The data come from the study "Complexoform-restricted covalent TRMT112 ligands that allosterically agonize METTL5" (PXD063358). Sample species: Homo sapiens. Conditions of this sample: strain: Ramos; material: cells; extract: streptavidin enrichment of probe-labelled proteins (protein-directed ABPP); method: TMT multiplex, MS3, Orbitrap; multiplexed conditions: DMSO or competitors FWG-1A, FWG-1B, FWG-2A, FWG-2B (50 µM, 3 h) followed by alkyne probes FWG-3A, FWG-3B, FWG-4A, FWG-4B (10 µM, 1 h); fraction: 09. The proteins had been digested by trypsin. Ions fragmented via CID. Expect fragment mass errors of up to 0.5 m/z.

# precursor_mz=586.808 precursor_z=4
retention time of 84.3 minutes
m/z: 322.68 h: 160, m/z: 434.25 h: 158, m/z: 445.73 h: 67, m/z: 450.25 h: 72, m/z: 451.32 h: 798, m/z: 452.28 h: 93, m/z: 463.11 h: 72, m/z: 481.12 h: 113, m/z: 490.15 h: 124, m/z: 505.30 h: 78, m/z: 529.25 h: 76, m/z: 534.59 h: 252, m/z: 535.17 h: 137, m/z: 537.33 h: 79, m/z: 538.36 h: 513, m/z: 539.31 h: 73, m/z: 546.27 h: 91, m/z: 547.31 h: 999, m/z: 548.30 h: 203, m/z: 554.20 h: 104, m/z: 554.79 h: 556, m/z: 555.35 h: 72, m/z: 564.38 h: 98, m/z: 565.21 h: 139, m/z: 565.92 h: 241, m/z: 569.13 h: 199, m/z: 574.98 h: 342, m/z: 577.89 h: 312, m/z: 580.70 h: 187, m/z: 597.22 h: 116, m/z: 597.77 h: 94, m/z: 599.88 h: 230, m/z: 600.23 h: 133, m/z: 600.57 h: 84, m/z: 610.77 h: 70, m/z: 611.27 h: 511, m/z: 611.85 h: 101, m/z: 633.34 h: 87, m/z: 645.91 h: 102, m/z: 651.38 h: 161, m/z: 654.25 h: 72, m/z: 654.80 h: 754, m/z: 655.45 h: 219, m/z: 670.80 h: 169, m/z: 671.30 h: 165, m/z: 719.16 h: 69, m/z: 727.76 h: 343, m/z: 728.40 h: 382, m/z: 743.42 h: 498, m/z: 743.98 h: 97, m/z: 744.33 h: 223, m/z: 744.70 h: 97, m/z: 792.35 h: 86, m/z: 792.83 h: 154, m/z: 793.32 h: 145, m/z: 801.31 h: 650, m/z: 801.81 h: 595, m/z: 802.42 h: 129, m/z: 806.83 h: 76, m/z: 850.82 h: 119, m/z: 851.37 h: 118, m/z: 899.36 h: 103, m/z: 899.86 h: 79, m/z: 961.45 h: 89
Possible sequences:
1. (tmtpro)-EIPVFNFTIHEIHC(cam)QR - 0.99
Calculated mass: 2343.2119 Da; Bond coverage: 9 of 15; Source protein: TRAF-type zinc finger domain-containing protein 1 (TRAFD1, O14545); Species: Homo sapiens; Neutral mass: 2343.203 Da; Order not shown by the fragments: T8-I12, C14-R16
Peak identities: 434.25 -> b1 | 463.11 -> y3 | 529.25 -> b2-H2O | 547.31 -> b2 | 548.30 -> b2 M+1 | 597.22 -> y9^2 | 600.23 -> y4 | 670.80 -> y10^2 | 727.76 -> y11^2 | 743.42 -> b4 | 801.31 -> y12^2 | 850.82 -> y13^2 | 899.36 -> y14^2 | 961.45 -> y7-H2O